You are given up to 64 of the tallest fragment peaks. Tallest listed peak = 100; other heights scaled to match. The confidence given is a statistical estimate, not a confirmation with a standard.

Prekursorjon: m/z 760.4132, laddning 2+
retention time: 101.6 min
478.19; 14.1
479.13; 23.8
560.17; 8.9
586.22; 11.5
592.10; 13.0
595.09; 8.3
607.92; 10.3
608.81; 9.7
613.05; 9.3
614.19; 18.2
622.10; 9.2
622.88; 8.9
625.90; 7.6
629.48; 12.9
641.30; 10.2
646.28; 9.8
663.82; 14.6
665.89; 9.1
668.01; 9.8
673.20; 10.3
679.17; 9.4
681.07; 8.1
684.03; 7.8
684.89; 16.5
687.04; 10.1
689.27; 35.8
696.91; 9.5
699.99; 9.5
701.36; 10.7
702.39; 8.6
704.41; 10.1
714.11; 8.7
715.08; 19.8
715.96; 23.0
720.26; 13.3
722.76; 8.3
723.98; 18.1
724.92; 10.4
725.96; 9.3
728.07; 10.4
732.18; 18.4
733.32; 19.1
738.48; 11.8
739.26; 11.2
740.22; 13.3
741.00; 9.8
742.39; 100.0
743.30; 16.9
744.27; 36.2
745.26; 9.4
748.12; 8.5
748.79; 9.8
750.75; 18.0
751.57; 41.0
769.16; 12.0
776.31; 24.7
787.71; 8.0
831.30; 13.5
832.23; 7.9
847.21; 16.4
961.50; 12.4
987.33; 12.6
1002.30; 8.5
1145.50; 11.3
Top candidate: (ac)-M(ox)ISGILASPGIAFGK
Confidence: high
Modifications: acetylation on the N-terminus and oxidation on M1
Molecular formula: C69H114N16O20S
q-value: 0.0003
Protein: Phosphoenolpyruvate-protein phosphotransferase (ptsI, P08839)
Location: 1-15
Organism: Escherichia coli
Residues the ladder does not order: I2-I5, G10-K15
Annotation:
* 751.57 = p-H2O++
* 744.27 = b7
* 689.27 = y7
* 776.31 = y8
* 831.30 = b8
* 592.10 = y6
* 673.20 = b6
* 745.26 = b7 M+1
* 665.89 = y14++
* 560.17 = b5
* 832.23 = b8 M+1

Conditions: Biological source: Escherichia coli. Sample conditions: method: C18 nanoLC, Orbitrap Fusion Lumos, positive mode, DDA CID. Digestion: trypsin. The method of fragmentation was CID. MS2 resolution: low (0.5 m/z tolerance).